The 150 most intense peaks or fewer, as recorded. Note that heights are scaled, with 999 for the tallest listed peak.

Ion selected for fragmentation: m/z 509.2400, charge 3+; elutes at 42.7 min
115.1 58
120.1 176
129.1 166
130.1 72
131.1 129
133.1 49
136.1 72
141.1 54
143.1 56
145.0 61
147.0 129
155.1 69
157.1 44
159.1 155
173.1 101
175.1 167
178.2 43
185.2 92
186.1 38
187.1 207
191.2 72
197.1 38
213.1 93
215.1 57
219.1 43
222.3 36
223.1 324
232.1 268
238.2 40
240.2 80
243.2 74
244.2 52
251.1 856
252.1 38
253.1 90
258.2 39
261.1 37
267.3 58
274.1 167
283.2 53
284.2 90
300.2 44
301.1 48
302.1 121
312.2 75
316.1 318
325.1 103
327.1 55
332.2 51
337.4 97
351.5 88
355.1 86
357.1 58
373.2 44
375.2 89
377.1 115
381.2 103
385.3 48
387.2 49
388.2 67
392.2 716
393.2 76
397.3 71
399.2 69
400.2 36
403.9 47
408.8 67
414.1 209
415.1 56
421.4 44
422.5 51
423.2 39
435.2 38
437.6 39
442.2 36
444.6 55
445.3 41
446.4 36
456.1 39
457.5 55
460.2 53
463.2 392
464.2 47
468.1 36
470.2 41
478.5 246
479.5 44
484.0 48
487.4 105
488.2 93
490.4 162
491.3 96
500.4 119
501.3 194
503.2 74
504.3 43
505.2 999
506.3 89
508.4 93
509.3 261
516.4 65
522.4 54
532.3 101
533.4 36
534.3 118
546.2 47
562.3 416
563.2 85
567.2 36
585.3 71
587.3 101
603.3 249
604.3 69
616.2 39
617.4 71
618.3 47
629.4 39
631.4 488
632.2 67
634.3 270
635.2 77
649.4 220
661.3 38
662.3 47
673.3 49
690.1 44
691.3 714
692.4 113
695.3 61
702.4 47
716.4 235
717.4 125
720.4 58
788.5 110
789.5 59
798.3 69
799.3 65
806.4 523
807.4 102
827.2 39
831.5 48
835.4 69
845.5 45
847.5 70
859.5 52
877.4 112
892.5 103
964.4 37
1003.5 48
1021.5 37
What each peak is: 505.2 y4; 251.1 b2; 392.2 y3; 691.3 y6; 806.4 y7; 631.4 b6-H2O; 562.3 b5; 463.2 b4; 223.1 a2; 634.3 y5; 232.1 y2; 649.4 b6; 175.1 y1; 534.3 a5; 692.4 y6 iso1; 877.4 y8; 325.1 b6++; 892.5 b9; 807.4 y7 iso1; 532.3 y10++; 253.1 y4++; 506.3 y4 iso1; 375.2 y3-NH3; 563.2 b5 iso1; 635.2 y5 iso1; 393.2 y3 iso1; 835.4 b8; 632.2 b6-H2O iso1; 720.4 b7; 464.2 b4 iso1; 964.4 y9; 1021.5 b10
Possible peptides: {"HLPDVSADGELC[Carbamidomethyl]GR": 0.99}
PTMs: carbamidomethylation on C12
Formula: C62H100N20O23S
Calculated monoisotopic mass: 1524.6991 Da
Precursor error: -0.6 ppm
Protein match: Isoleucine--tRNA ligase (ileS, A0ABU5LQA8)
Protein positions: 922-935
Neutral mass: 1524.698 Da
Stretches of unproven order: H1-L2, P3-D4

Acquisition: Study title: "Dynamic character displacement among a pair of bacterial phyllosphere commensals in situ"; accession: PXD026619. The study's record names Rhizobium sp. Leaf68 and Sphingomonas sp. Leaf257. Cleavage enzyme: trypsin. Fragmentation was carried out by HCD, with Orbitrap Fusion as the instrument. Fragment m/z values are accurate only to about 0.5.